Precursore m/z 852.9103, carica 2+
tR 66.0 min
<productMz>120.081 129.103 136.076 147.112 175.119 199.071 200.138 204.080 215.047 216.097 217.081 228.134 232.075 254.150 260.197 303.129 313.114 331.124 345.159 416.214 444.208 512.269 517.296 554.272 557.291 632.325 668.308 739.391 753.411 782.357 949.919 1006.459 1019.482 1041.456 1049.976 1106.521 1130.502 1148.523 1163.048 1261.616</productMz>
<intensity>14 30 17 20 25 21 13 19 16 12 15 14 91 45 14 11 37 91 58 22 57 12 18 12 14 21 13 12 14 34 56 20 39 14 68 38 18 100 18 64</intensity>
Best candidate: DTNLIEC[+57.0215]NLDQELK
Chance of being right: 99%
Calculated monoisotopic mass: 1703.8036 Da; Error: +1.4 ppm; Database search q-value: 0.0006; Precursor neutral mass: 1703.806 Da
Ion assignments: 147.112 y(1)+, 260.197 y(2)+, 517.296 y(4)+, 632.325 y(5)+, 1019.482 y(8)+, 1148.523 y(9)+, 1261.616 y(10)+, 217.081 b(2)+, 331.124 b(3)+, 444.208 b(4)+, 557.291 b(5)+, 129.103 y(1)-H2O+, 1130.502 y(9)-H2O+, 199.071 b(2)-H2O+, 313.114 b(3)-H2O+, 303.129 a(3)+, 416.214 a(4)+, 200.138 internal NL-CO, 216.097 internal TN, 228.134 internal NL

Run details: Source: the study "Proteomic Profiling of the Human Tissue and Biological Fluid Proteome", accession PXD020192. The sample under study is from Homo sapiens. The sample: material: medulla oblongata; clinical group: normal. Digestion: trypsin. For these measurements the instrument was Q Exactive HF and fragmentation was done by HCD.